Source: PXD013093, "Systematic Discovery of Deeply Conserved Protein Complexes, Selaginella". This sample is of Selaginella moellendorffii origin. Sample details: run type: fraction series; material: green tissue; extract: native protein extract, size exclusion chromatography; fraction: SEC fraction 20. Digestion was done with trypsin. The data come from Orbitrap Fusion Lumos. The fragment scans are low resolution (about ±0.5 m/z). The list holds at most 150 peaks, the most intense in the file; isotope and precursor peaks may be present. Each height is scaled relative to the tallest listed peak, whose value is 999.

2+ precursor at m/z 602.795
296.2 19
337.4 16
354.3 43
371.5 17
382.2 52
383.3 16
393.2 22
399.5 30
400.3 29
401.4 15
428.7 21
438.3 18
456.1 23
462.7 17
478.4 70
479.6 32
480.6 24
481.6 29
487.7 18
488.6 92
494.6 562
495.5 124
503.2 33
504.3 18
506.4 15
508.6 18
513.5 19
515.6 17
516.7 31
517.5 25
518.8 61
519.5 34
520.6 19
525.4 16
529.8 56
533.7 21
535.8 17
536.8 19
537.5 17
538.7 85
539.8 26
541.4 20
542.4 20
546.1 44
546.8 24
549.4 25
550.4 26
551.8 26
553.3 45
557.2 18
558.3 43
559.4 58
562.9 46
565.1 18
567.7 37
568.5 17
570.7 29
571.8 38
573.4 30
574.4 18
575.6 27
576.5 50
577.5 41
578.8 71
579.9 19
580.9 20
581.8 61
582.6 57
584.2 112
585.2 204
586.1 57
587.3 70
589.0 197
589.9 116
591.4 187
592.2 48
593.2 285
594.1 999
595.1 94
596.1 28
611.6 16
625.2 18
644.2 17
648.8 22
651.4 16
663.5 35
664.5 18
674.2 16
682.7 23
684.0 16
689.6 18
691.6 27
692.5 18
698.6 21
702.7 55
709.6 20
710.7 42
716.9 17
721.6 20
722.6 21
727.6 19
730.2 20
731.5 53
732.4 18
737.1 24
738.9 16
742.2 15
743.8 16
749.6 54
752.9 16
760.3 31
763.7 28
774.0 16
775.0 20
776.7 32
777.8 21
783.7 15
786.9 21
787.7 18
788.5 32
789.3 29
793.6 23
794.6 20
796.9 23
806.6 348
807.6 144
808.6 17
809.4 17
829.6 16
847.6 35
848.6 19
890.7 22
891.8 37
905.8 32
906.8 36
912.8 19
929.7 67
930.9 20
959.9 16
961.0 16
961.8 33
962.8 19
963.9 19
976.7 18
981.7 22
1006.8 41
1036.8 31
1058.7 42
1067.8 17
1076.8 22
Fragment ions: 478.4 (y4), 749.6 (y7), 806.6 (y8), 399.5 (b5), 929.7 (b11), 731.5 (y7-H2O), 788.5 (y8-H2O), 594.1 (p-H2O 2+), 732.4 (y7-H2O isotope), 807.6 (y8 isotope)
Putative peptide: AGNGVGTAVSDEK
Estimated confidence: very high, 99%
Modifications: none | Formula: C48H81N15O21 | Calculated monoisotopic mass: 1203.5731 Da | Cleavages seen: 4 of 12 | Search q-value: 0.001 | From protein: Plastid lipid-associated protein/fibrillin conserved domain-containing protein (SELMODRAFT_163532, D8QPE0) | Taxon: Selaginella moellendorffii | Observed mass: 1203.575 Da | Stretches of unproven order: A1-V5, T7-V9, S10-D11, E12-K13